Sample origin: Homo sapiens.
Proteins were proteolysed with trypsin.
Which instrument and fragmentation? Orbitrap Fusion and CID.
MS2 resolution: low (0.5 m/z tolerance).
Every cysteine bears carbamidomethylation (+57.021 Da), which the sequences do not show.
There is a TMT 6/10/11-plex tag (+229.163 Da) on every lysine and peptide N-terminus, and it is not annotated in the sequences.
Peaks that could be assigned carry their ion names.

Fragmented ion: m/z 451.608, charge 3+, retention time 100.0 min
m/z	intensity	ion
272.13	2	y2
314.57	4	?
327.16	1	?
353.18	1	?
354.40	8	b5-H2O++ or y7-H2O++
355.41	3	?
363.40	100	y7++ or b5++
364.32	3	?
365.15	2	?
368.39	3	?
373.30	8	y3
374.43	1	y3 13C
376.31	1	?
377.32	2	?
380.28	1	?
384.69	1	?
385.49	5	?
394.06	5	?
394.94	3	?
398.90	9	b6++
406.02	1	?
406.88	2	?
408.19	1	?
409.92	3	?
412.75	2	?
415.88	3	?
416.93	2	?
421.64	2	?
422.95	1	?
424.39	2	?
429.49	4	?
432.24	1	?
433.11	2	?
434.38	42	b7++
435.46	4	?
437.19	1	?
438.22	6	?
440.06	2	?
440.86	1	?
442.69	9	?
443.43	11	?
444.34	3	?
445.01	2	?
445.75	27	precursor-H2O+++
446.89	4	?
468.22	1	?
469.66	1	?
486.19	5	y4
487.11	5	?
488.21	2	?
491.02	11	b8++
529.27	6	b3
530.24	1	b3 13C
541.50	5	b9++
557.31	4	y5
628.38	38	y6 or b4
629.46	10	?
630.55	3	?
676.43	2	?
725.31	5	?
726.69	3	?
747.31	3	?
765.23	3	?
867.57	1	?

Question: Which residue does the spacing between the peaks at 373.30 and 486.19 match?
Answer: A residue mass of 113.08, that of leucine or isoleucine (L/I), matches the observed gap of 112.89.

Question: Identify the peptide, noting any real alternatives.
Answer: DLAVPAALTPR
Estimated probability: 0.99

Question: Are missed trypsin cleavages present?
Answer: No missed sites.

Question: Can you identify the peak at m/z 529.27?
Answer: Peak m/z 529.27 -> b3: the first 3 residues (DLA), charge 1+.

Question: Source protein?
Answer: Nuclear pore membrane glycoprotein 210 (NUP210, Q8TEM1), residues 1836 to 1846.